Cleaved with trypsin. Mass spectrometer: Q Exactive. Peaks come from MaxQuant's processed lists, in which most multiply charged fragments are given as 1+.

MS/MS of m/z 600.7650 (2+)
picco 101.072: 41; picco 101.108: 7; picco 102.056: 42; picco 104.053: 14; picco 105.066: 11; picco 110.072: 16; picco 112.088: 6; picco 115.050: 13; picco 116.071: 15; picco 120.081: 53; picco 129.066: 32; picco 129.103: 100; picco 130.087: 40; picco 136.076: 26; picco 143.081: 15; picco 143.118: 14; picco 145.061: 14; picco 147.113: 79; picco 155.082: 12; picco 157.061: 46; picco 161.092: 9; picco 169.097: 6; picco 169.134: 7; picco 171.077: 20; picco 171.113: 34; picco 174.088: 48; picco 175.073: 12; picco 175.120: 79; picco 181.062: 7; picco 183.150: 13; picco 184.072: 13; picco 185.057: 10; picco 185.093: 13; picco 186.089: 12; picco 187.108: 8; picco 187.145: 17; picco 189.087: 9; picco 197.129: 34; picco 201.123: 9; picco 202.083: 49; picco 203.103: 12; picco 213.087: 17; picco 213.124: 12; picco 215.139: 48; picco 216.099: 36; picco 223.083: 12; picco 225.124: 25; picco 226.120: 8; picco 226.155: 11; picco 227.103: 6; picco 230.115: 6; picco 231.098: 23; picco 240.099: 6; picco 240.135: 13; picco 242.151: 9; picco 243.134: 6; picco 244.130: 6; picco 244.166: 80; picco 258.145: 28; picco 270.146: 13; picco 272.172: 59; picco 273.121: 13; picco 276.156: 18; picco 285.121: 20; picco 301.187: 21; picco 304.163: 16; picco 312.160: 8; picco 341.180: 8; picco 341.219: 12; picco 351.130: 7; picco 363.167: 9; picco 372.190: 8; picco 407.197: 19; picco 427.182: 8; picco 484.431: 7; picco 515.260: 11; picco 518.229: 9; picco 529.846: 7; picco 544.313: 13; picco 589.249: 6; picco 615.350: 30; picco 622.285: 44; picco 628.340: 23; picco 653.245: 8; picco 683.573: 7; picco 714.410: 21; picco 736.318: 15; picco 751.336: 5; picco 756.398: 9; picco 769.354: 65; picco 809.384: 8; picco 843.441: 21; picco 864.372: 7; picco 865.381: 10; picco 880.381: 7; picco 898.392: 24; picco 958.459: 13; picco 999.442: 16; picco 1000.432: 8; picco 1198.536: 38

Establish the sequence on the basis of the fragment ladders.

The precursor m/z of 600.7650 at charge 2+ translates to a neutral mass of 1199.515 Da.

y series, C-terminal end first, starting from the mass of water plus a proton (19.018):
y1 147.113: +128.095 = K
y2 276.156: +129.043 = E
y3 407.197: +131.041 = M
y5 622.285: +215.088 = possibly N + T, or Q + S (order not shown)
y6 769.354: +147.069 = F
y7 898.392: +129.038 = E
y8 999.442: +101.050 = T
Spacing between the final y ion and MH+: 201.08 = possibly N + S (order not shown)

What the steps support is [201.08]TEF[215.088]MEK; they leave the rest open.

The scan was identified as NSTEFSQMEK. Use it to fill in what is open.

201.08 Da is NS, whose residues add up to 201.075.
215.088 Da is SQ, whose residues add up to 215.091.
The peptide's calculated mass is 1199.513 Da.

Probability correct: 0.99
Annotation:
147.113  y1
276.156  y2
407.197  y3
622.285  y5
769.354  y6
898.392  y7
999.442  y8
202.083  b2
129.103  y1-H2O
130.087  y1-NH3
258.145  y2-H2O
518.229  y4-NH3
751.336  y6-H2O
880.381  y7-H2O
184.072  b2-H2O
185.057  b2-NH3
285.121  b3-H2O
174.088  a2
363.167  internal-FSQ
101.072  imm Q
101.108  imm K
102.056  imm E
104.053  imm M
120.081  imm F